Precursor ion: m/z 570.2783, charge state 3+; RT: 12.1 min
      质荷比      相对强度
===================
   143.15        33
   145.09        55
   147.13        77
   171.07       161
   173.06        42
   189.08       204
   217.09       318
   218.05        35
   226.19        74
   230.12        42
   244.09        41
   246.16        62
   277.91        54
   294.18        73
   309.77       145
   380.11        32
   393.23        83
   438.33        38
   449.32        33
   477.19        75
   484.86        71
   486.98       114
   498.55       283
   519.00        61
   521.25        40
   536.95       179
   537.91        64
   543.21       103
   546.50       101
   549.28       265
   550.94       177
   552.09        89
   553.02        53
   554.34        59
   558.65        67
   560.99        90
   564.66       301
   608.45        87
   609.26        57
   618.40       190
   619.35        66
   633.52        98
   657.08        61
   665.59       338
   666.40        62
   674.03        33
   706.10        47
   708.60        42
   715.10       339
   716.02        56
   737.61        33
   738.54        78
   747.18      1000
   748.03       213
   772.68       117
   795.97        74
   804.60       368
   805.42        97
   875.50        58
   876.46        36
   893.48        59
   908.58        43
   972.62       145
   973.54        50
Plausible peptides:
1. TDYNDKPKEPQVM(ox)K - 99%
Formula: C73H117N19O26S
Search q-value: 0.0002
From protein: Peptidyl-prolyl cis-trans isomerase (Ccel_1402, B8I1F8)
Protein's organism: Ruminiclostridium cellulolyticum
Neutral mass: 1707.813 Da
Order not shown by the fragments: K8-E9
Annotation: {"147.13": "y1", "189.08": "a2", "217.09": "b2", "294.18": "y2", "309.77": "y5++", "380.11": "b3", "393.23": "y3", "477.19": "b4-NH3", "486.98": "y8++", "498.55": "y12+++", "521.25": "y4", "536.95": "y13+++", "546.50": "b9++", "550.94": "y9++", "564.66": "p-H2O+++", "608.45": "y10++", "618.40": "y5", "619.35": "y5 iso1", "665.59": "y11++", "708.60": "b12++", "747.18": "y12++ or y6", "804.60": "y13++", "875.50": "y7", "876.46": "y7 iso1", "972.62": "y8", "973.54": "y8 iso1"}

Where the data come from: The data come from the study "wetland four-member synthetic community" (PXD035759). Experimental condition: organism: Ruminiclostridium cellulolyticum + Desulfovibrio vulgaris + Methanospirillum hungatei + Methanosaeta concilii; strain: H10 + Hildenborough + JF-1 + GP6; material: cells (quad-culture cell pellet); medium: modified VM medium with 10 g/L cellulose. Digested with trypsin. The instrument was LTQ Orbitrap Elite, and the fragmentation method was HCD. Expect fragment mass errors of up to 0.5 m/z.